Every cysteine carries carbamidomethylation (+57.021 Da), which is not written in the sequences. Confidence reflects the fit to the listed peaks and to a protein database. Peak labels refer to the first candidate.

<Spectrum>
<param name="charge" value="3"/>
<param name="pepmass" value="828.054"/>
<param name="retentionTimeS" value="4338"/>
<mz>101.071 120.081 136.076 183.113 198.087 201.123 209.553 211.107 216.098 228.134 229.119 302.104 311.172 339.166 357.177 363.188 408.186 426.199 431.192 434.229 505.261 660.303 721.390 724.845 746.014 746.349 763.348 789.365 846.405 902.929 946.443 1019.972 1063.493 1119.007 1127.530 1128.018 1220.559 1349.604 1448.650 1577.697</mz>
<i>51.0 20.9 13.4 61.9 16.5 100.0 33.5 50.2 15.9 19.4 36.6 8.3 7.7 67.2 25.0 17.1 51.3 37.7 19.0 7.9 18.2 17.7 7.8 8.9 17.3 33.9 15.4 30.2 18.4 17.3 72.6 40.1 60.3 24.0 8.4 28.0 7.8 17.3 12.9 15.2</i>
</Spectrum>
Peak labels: 101.071: immonium Q; 120.081: immonium F; 198.087: int. QS-H2O; 201.123: a2; 211.107: b2-H2O; 216.098: int. QS; 228.134: int. VQ; 229.119: b2; 339.166: b3-H2O; 357.177: b3; 363.188: y3; 426.199: b4-H2O; 434.229: y4; 505.261: y5; 660.303: b6-H2O; 724.845: y13 2+; 763.348: y7; 789.365: y14 2+; 902.929: y16 2+; 946.443: y17 2+; 1019.972: y18 2+; 1063.493: y19 2+; 1119.007: y20-NH3 2+; 1127.530: y20 2+; 1220.559: y11; 1349.604: y12; 1577.697: y14
Best match: EVQSFSNIEVEDDKVEEAASEK (prob. 0.99)
Modifications: none
Theoretical neutral mass: 2481.1395 Da
Intensity explained: 72%
Bonds covered: 13 of 21
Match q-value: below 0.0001
Taxon: Liquorilactobacillus hordei
Observed mass: 2481.140 Da

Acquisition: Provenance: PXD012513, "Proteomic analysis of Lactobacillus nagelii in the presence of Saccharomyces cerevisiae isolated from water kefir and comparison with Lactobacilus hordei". Recorded for this sample: organism: Liquorilactobacillus hordei; strain: TMW 1.1822; material: whole culture cells; treatment: none (single culture); time: 10 hour; medium: water kefir medium. The peptides come from proteins digested with trypsin. Data were collected with HCD fragmentation on Q Exactive HF.